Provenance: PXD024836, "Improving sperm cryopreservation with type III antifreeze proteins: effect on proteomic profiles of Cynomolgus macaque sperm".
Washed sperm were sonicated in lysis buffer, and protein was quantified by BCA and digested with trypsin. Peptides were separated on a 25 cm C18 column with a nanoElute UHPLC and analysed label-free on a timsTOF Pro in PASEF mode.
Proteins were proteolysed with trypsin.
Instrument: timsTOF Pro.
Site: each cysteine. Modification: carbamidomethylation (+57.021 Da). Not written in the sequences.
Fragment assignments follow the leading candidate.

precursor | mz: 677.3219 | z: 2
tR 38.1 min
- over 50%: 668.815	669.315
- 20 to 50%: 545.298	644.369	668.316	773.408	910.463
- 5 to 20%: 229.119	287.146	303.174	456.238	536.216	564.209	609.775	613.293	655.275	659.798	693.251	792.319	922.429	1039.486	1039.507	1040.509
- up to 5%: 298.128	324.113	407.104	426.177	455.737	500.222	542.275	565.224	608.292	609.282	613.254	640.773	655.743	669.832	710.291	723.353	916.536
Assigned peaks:
303.174	y2 +QR
545.298	y4 +LE
644.369	y5 +V
773.408	y6 +E
910.463	y7 +H
455.737	y7^2
1039.507	y8 +E
613.293	y9^2 +W
710.291	b5
922.429	b7 +VL
426.177	b3-H2O
564.209	b4-NH3
693.251	b5-NH3
792.319	b6-NH3
287.146	a2
668.316	precursor-H2O^2
668.815	precursor-NH3^2
669.315	precursor-NH3^2 13C
Peptide call: QWEHEVLEQR
Confidence in the match: confident
Elemental formula: C59H88N18O19
Share of listed intensity explained: 78%
Backbone bonds with an ion: 8 of 9
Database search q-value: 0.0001
Cleavage: one end was not made by the enzyme
Order not fixed by the main ion series: Q9-R10